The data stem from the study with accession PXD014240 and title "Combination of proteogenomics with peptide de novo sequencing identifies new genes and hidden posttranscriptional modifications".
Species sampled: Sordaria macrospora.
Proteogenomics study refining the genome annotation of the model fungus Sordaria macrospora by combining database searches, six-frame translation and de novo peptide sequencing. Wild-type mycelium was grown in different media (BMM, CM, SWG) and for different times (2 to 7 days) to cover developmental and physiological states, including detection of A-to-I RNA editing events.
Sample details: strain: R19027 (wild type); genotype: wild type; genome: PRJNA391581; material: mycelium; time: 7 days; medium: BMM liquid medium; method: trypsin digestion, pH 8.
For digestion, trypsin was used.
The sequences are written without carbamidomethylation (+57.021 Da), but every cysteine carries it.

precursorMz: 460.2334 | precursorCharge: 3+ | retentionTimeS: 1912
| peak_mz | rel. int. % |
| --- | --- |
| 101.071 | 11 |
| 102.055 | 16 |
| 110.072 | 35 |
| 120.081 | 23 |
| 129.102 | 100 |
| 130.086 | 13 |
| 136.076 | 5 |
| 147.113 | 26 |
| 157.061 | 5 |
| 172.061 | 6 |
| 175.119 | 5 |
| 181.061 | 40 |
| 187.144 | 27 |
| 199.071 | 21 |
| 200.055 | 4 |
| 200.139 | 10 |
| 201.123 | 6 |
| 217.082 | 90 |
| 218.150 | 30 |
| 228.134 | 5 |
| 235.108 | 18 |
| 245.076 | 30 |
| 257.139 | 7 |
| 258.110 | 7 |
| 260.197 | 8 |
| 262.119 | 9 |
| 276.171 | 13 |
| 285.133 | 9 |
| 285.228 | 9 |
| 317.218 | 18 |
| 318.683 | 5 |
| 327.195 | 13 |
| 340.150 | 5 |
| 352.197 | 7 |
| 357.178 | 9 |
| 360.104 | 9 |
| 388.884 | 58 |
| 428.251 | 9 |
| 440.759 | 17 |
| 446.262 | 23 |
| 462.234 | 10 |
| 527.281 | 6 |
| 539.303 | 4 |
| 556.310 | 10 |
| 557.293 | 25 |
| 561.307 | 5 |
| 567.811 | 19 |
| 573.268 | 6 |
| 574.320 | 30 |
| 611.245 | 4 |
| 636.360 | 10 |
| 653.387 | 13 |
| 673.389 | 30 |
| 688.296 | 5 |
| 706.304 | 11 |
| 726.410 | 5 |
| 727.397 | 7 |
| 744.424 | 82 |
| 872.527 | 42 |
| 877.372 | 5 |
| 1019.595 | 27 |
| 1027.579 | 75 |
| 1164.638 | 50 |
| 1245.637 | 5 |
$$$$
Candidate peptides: {"DEDFKAVQEVAK": "firm, 99%"}
Modifications: none
Theoretical neutral mass: 1377.6776 Da
Bond coverage: 10 of 11
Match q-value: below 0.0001
From protein: NADP-dependent oxidoreductase domain-containing protein (SMACR_05610, A0A8S8ZPD0)
Taxon: Sordaria macrospora
Precursor neutral mass: 1377.678 Da
Order not fixed by the main ion series: D1-E2
Identified fragments: y1 (147.113) | y2 (218.150) | y3 (317.218) | y4 (446.262) | y5 (574.320) | y6 (673.389) | y7 (744.424) | y8 (872.527) | y9 (1019.595) | y10^2 (567.811) | b2 (245.076) | b3 (360.104) | b6 (706.304) | y1-H2O (129.102) | y1-NH3 (130.086) | y2-H2O (200.139) | y2-NH3 (201.123) | y4-H2O (428.251) | y5-H2O (556.310) | y5-NH3 (557.293) | y7-H2O (726.410) | y7-NH3 (727.397) | y11-H2O (1245.637) | b6-H2O (688.296) | a2 (217.082) | VQ internal (228.134) | QE internal (258.110) | FK internal (276.171) | VQE internal (357.178) | DFKA internal (462.234) | imm(Q) (101.071) | imm(E) (102.055) | imm(F) (120.081)
Apparently also in the isolation window: TIHFNLPGARPR [z=3] - y1 (175.119) | b3 (352.197) | y6 (653.387) | y9 (1027.579) | y10 (1164.638)